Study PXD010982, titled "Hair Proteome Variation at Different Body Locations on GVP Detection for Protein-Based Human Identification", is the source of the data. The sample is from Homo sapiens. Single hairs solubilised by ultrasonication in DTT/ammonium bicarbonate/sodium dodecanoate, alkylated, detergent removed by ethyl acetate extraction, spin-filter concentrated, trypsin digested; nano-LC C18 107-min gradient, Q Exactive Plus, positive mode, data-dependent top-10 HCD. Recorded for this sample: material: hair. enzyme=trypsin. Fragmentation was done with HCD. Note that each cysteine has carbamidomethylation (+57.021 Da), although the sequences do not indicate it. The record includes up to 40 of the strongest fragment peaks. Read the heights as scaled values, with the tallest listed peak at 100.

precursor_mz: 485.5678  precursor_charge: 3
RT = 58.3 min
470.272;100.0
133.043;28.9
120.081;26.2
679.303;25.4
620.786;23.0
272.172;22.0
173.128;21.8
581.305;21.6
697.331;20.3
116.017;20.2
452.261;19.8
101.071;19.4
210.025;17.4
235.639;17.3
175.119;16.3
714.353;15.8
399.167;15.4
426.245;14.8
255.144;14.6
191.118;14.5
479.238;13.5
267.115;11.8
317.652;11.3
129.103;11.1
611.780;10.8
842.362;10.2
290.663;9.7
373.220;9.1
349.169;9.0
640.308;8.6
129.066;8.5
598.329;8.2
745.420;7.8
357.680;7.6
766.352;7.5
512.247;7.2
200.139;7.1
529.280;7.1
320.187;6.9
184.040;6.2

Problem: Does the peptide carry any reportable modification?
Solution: No, none to report.

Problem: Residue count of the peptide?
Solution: Residue count: 12.

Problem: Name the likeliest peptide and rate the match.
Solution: IPWDQGCQPTPR
Chance of being right: 99%
Other contenders: none close

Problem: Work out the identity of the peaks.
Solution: 101.071 -> imm Q, 133.043 -> imm C(cam), 175.119 -> y1, 235.639 -> y4++, 255.144 -> y2-NH3, 272.172 -> y2, 290.663 -> y5-H2O++, 373.220 -> y3, 399.167 -> internal PWD, 452.261 -> y4-H2O, 470.272 -> y4, 512.247 -> b4, 581.305 -> y5-NH3, 598.329 -> y5, 640.308 -> b5, 697.331 -> b6

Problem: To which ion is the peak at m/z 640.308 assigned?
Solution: m/z 640.308: b5, the first 5 residues (IPWDQ), charge 1+.

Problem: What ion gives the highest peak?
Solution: The ion y4 accounts for m/z 470.272: the last 4 residues (PTPR), charge 1+.

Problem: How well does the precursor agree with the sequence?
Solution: Taking 485.5664 as the calculated m/z, the error equals +3.0 ppm.